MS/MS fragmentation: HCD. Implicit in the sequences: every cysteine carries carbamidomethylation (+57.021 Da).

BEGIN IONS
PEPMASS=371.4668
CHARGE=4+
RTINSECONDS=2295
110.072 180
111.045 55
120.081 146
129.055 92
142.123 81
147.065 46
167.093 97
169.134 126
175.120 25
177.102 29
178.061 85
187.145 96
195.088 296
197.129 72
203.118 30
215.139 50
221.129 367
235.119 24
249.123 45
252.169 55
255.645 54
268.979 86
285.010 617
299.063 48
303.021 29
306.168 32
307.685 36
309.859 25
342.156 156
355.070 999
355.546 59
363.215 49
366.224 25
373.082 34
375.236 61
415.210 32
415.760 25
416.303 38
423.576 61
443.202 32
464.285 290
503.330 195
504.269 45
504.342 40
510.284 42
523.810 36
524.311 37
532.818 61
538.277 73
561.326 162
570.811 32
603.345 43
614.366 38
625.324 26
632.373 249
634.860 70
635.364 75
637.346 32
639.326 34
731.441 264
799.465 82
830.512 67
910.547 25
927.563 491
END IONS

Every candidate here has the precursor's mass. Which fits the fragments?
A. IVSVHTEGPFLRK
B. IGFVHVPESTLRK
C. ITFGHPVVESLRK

ITFGHPVVESLRK, labeled C. How many b and y ions match? 1 for A, 1 for B and 17 for C.

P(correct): 0.99
Explained peaks:
Imm-H: 110.072
Imm-F: 120.081
internal GH-28: 167.093
a2: 187.145
internal GH: 195.088
b2-18: 197.129
b2: 215.139
internal TF-28: 221.129
internal HP: 235.119
internal TF: 249.123
y4^2: 252.169
y5-18^2: 307.685
y8^3: 309.859
internal FGH: 342.156
y9^3: 355.546
y6^2: 366.224
y7^2: 415.760
y3: 416.303
y11^3: 423.576
internal TFGH: 443.202
y8^2: 464.285
y4: 503.330
y9-18^2: 523.810
y9-18^2 iso1: 524.311
y9^2: 532.818
b5-18: 538.277
y10^2: 561.326
y5-18: 614.366
y5: 632.373
y11^2: 634.860
y11^2 iso1: 635.364
y6: 731.441
y7: 830.512
y8: 927.563